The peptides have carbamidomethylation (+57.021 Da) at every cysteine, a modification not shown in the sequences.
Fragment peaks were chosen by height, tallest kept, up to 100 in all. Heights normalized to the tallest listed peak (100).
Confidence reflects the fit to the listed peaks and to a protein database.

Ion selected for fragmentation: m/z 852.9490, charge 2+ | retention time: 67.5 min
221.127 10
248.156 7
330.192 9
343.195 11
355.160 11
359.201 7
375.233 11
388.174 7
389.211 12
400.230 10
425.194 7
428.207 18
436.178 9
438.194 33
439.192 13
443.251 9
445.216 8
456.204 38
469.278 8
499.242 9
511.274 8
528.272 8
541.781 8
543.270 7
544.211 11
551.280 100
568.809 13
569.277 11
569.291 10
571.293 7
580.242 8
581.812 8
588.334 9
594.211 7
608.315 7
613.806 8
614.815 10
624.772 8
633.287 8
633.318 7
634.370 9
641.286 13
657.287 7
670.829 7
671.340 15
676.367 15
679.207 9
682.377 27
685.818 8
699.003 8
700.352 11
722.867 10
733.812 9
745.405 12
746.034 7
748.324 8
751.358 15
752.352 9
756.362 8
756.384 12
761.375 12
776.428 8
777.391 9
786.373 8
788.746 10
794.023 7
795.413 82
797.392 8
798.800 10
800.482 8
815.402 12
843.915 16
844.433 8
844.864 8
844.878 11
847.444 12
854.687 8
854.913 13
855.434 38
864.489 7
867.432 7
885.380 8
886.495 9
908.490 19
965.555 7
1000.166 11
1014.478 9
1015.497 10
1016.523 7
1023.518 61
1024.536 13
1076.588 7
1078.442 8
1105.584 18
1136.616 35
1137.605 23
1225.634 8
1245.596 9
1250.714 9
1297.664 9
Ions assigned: 375.23 y3, 795.41 y7, 908.49 y8, 1023.52 y9, 1136.62 y10, 568.81 y10 2+, 355.16 b4, 456.20 b5, 569.29 b6, 682.38 b7, 797.39 b8, 777.39 y7-H2O, 438.19 b5-H2O, 551.28 b6-H2O, 700.35 b14-H2O 2+, 844.43 p-NH3 2+, 443.25 internal TLID
ID: GN(-17.03)SLTLIDLPGHESLR
Match confidence: 0.35
Alternative assignments: none in contention
Observed mass: 1703.883 Da

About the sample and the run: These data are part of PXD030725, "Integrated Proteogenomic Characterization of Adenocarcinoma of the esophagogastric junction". Organism of origin: Homo sapiens. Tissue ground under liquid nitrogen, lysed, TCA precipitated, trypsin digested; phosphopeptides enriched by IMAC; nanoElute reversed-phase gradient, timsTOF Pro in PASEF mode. Experimental condition: material: esophagogastric junction tissue. The peptides come from proteins digested with trypsin.